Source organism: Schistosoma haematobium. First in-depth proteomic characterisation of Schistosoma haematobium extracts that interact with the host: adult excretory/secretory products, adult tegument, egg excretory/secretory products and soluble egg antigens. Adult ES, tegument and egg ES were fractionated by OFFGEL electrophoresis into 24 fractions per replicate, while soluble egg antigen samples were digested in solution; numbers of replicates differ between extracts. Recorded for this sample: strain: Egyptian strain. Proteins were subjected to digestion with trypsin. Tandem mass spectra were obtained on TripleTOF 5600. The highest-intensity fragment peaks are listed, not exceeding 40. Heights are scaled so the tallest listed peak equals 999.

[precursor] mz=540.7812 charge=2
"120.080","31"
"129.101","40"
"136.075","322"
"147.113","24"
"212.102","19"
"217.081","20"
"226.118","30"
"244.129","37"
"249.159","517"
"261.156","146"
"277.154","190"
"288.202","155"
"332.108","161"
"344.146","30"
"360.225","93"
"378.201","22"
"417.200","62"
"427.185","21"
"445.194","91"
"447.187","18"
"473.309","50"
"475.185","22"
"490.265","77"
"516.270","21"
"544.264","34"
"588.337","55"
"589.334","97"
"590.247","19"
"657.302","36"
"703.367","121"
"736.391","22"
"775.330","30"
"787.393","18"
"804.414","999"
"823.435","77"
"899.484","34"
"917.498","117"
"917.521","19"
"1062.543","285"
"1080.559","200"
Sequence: YLTDDIVNK
P(correct): 0.99
Other possibilities: none
Formula: C48H77N11O17
Calculated mass: 1079.5499 Da
Mass error: -1.9 ppm
Cleavages seen: 8 of 8
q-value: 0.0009
Precursor neutral mass: 1079.548 Da
Stretches of unproven order: none
Interpreted peaks: 129.101 is y1-H2O; 136.075 is immonium Y; 147.113 is y1; 217.081 is internal TD; 244.129 is y2-NH3; 249.159 is a2; 261.156 is y2; 277.154 is b2; 332.108 is internal TDD; 344.146 is internal DDI; 360.225 is y3; 378.201 is b3; 445.194 is internal LTDD; 473.309 is y4; 588.337 is y5; 590.247 is b5-H2O; 703.367 is y6; 787.393 is y7-NH3; 804.414 is y7; 899.484 is y8-H2O; 917.498 is y8; 1080.559 is precursor